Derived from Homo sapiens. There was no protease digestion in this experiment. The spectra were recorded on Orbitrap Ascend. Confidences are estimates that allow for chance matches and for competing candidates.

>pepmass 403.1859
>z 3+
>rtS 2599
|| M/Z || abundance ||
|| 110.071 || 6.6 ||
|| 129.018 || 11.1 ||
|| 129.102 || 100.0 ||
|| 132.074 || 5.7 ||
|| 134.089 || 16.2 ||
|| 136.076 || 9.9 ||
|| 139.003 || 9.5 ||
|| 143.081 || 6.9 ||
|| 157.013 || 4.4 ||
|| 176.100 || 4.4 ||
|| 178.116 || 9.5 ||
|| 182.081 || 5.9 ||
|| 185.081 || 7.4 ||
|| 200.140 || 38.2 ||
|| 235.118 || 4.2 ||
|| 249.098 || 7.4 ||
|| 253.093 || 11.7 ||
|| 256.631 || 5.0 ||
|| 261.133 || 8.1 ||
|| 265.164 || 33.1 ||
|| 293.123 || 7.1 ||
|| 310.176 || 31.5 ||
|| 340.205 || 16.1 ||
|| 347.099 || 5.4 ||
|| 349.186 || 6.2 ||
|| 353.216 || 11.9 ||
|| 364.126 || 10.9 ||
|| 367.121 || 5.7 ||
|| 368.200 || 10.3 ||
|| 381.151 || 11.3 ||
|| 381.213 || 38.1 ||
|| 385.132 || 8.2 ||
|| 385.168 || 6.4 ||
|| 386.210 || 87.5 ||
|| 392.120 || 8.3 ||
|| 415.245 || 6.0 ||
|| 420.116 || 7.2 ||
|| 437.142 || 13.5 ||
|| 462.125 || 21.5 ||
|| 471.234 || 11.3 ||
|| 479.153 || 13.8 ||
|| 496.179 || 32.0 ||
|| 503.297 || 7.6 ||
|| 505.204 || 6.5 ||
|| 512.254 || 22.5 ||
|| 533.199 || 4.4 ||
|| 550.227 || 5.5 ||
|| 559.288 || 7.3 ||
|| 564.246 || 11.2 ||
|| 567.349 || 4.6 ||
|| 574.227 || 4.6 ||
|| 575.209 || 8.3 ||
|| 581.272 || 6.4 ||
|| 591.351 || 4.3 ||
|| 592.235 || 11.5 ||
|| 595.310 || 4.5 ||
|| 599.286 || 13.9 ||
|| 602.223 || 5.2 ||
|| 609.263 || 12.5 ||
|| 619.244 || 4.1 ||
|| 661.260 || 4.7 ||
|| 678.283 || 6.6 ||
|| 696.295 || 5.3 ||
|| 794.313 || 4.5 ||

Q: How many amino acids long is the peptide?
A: It has 10 residues.

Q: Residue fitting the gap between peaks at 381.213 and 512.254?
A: The gap amounts to 131.041; the matching residue is methionine (M) at residue mass 131.040.

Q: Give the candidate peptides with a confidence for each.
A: NEHDLSMAKY
Conf.: 0.99

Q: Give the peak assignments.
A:
  110.071 imm(H)
  136.076 imm(Y)
  182.081 y1
  256.631 y4 2+
  310.176 y2
  364.126 b3-NH3
  381.151 b3
  381.213 y3
  479.153 b4-NH3
  496.179 b4
  512.254 y4
  581.272 y5-H2O
  592.235 b5-NH3
  599.286 y5
  609.263 b5
  678.283 b6-H2O
  696.295 b6

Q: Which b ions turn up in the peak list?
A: b3, b4, b5 and b6.

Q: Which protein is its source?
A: DCC-interacting protein 13-beta (APPL2, Q8NEU8), residues 138 to 147.